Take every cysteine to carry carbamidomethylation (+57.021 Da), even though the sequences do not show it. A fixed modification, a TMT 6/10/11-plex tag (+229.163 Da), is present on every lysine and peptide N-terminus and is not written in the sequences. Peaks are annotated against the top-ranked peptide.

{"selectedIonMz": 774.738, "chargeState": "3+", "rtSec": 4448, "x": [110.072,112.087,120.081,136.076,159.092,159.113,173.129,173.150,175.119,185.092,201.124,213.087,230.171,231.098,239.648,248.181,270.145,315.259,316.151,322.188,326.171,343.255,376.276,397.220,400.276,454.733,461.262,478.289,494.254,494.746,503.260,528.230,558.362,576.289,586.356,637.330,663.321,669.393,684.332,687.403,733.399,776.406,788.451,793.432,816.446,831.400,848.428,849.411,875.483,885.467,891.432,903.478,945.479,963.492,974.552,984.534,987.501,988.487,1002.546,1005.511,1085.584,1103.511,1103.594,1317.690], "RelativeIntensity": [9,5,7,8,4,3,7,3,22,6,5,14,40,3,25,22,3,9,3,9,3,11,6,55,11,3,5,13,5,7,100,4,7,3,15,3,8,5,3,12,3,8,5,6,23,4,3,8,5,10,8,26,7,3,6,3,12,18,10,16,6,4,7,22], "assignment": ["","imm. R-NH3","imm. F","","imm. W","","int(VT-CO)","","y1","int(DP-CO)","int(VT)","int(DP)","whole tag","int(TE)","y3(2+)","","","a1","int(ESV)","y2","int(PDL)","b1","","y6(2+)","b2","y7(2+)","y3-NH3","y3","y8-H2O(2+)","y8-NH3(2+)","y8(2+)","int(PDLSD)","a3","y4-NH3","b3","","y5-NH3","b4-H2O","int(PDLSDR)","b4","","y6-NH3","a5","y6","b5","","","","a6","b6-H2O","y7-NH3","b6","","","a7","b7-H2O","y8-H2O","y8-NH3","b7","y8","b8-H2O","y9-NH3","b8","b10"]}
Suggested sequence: LGWTESVTVDPDLSDRFR (99%)
Chemical formula: C100[13C]4H161N26[15N]O33
Monoisotopic mass: 2321.1855 Da
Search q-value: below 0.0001
From protein: Cysteine--tRNA ligase (cysS, Q31MM7)
Location: 339-356
Residues whose order the peaks leave open: V9-D10, L13-D15

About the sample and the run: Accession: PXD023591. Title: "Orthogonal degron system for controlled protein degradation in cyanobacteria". Species of origin: Synechococcus elongatus PCC 7942 = FACHB-805. Conditions of this sample: strain: PCC 7942; method: TMT labelling, nanoLC-MS/MS Q Exactive HF-X, HCD DDA; mixed conditions: uninduced, 2 h induced, 4 h induced degron system (3 replicates each). The proteins were cleaved with trypsin.